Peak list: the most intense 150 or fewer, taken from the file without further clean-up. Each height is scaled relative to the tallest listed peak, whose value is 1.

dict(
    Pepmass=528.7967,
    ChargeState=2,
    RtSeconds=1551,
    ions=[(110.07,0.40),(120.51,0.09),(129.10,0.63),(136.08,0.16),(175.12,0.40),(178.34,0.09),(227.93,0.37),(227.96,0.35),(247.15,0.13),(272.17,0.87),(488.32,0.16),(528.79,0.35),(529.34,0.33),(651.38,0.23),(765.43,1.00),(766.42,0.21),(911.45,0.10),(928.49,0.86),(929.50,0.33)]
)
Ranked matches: {"KYNYTVLR": "confident, 99%"}
PTMs: none
Chemical formula: C49H77N13O13
Share of listed intensity explained: 54%
Bonds covered: 5 of 7
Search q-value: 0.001
Order not shown by the fragments: T5-L7
Fragment assignments: immonium Y = 136.08, y(1) = 175.12, y(4) = 488.32, precursor++ = 528.79, y(5) = 651.38, y(6) = 765.43, y(6) 13C = 766.42, y(7)-NH3 = 911.45, y(7) = 928.49, y(7) 13C = 929.50

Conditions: The study's record names Mus musculus and Heterocephalus glaber. Tissue homogenized in RIPA, SDS-PAGE, gel bands (22-65 kDa) excised, reduced, alkylated, trypsin digested, StageTip cleanup; nanoLC C18 on Orbitrap Exploris 480 with FAIMS (-40/-60 V), DDA top 12. Sample details: extract: in-gel tryptic digest. Enzyme: trypsin. Run on Orbitrap Exploris 480, fragmented with HCD.